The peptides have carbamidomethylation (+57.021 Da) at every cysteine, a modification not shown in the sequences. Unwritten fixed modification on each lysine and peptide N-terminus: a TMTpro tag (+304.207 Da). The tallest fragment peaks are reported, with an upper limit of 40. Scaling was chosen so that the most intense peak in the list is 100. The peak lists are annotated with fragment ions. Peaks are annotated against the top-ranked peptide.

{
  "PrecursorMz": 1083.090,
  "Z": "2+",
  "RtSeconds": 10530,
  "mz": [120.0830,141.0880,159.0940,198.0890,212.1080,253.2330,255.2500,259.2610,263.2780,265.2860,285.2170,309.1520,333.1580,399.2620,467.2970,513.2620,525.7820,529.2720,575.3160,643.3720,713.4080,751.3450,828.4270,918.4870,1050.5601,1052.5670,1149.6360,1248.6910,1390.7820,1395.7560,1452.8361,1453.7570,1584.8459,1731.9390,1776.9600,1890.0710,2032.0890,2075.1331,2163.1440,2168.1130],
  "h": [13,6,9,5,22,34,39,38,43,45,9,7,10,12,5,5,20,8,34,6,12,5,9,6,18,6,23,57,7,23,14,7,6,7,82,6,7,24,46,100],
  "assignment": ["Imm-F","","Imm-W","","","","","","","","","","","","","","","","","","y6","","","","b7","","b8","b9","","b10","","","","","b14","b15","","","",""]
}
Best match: MTNTNLAVVFGPNLLWA
How sure: probable, 90%
Competing matches: none
PTMs: only the fixed ones; Backbone bonds with an ion: 7 of 16; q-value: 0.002; From protein: Rho GTPase-activating protein 1 (Arhgap1, G3GYJ1); Species: Cricetulus griseus; Measured neutral mass: 2164.165 Da; Cleavage: one end was not made by the enzyme

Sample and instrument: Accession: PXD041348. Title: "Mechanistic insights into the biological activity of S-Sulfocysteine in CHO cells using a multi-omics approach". Material from Cricetulus griseus was analysed. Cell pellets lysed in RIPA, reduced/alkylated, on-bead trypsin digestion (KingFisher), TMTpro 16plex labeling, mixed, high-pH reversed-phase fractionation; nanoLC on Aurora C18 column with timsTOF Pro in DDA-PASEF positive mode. Recorded for this sample: run type: fraction series; strain: CHO-K1 GS; material: cells; extract: tryptic peptides, high pH reversed-phase fraction; fraction: fraction 4. Proteolytic enzyme: trypsin. Acquisition instrument: timsTOF Pro.